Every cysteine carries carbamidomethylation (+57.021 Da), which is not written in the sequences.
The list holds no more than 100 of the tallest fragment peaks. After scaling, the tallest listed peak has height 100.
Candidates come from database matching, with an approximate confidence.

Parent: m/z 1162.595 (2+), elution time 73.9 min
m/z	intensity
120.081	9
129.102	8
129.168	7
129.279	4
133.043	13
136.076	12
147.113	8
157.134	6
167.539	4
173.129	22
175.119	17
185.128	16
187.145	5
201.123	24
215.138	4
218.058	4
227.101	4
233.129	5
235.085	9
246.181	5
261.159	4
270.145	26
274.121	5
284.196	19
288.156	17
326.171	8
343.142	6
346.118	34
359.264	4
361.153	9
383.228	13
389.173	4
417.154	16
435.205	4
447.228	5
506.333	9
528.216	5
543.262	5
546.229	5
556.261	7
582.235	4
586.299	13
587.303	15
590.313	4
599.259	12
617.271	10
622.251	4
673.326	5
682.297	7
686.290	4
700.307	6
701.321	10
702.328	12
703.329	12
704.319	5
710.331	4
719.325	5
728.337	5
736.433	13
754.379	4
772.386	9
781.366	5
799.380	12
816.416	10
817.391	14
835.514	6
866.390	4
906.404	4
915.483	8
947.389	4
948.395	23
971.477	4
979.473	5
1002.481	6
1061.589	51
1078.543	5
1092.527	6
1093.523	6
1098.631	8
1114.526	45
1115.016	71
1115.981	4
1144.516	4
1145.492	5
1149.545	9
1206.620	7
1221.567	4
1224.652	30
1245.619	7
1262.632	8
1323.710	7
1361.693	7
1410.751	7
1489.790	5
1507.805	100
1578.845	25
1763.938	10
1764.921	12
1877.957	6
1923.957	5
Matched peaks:
- y1, 147.113
- y2, 246.181
- y3, 359.264
- y4, 506.333
- y9, 1061.589
- y10, 1224.652
- y11, 1323.710
- y12, 1410.751
- y13, 1507.805
- y14, 1578.845
- y16, 1763.938
- y17, 1923.957
- b2, 201.123
- b3, 288.156
- b8, 817.391
- y1-H2O, 129.102
- y13-H2O, 1489.790
- b3-H2O, 270.145
- b4-H2O, 383.228
- b5-H2O, 543.262
- b7-H2O, 728.337
- b8-H2O, 799.380
- a2, 173.129
- int. PEV, 326.171
- int. SIC-H2O, 343.142
- int. CGQ, 346.118
- int. SIC, 361.153
- int. CGQA, 417.154
- int. PSVY, 447.228
- int. PEVTE, 556.261
- int. PEVTEF, 703.329
- F immonium, 120.081
- C(cam) immonium, 133.043
- Y immonium, 136.076
Possible identities:
1. TVSICGQAPSVYPEVTEFLVK (confidence 99%)
Mods: only the fixed ones; Elemental formula: C105H166N24O33S; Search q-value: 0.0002

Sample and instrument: Protease used: trypsin. The instrument was Orbitrap Exploris 480, and the fragmentation method was HCD.